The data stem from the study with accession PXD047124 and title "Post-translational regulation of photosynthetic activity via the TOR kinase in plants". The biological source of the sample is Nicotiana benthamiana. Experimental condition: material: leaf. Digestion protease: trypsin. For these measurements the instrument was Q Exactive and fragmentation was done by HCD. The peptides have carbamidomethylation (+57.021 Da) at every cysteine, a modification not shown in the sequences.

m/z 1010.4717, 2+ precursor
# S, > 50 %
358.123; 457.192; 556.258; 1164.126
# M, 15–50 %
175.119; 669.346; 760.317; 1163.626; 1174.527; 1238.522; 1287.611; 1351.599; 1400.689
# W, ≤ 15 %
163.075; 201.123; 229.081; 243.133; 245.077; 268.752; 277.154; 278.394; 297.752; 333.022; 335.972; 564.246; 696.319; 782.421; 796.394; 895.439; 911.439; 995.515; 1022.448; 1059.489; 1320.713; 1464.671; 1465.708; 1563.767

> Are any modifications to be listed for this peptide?
Yes, it carries acetylation on the N-terminus, oxidation on M13 and oxidation on M16.

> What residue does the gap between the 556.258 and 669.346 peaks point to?
Subtraction gives 113.088, which matches the residue mass of leucine or isoleucine (L/I) (113.084).

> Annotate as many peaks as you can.
y(1): 175.119
y(6): 760.317
y(8): 1022.448
y(10): 1238.522
y(11): 1351.599
y(12): 1464.671
y(13): 1563.767
b(2): 229.081
b(3): 358.123
b(4): 457.192
b(5): 556.258
b(6): 669.346
b(7): 782.421
y(9)-CH4SO: 1059.489
y(12)-CH4SO: 1400.689
internal DE: 245.077

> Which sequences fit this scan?
[Acetyl]-ADEVVLLDTYVSM[Oxidation]FGM[Oxidation]R (confidence 0.99)

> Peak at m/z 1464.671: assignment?
The peak at m/z 1464.671 is y(12): the last 12 residues (LLDTYVSMFGMR), charge 1+.

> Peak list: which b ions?
b2, b3, b4, b5, b6 and b7.